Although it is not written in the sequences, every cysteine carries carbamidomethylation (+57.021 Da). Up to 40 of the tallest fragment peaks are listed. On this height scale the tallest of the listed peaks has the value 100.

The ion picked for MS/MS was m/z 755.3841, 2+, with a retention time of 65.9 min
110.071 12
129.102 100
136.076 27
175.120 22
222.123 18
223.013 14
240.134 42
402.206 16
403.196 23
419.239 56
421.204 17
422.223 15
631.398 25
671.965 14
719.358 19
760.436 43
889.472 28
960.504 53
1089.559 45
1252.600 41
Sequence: EKYEAEELVPFR
Estimated probability: 99%
PTMs: none
Formula: C69H104N16O22
Calculated mass: 1508.7511 Da
Protein: Pyruvate oxidase (spxB, Q54970)
Measured neutral mass: 1508.754 Da
Residues whose order the peaks leave open: E1-K2, L8-V9, P10-F11
What each peak is: immonium Y (136.08), y1 (175.12), b2-H2O (240.13), y3-NH3 (402.21), b3-H2O (403.20), y3 (419.24), b3 (421.20), y5 (631.40), y6 (760.44), y7 (889.47), y8 (960.50), y9 (1089.56), y10 (1252.60)

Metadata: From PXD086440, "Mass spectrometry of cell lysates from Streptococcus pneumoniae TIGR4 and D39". The study's record names Streptococcus pneumoniae TIGR4 and Streptococcus pneumoniae D39. Proteolysis was carried out with trypsin. Tandem mass spectra were obtained on Q Exactive HF.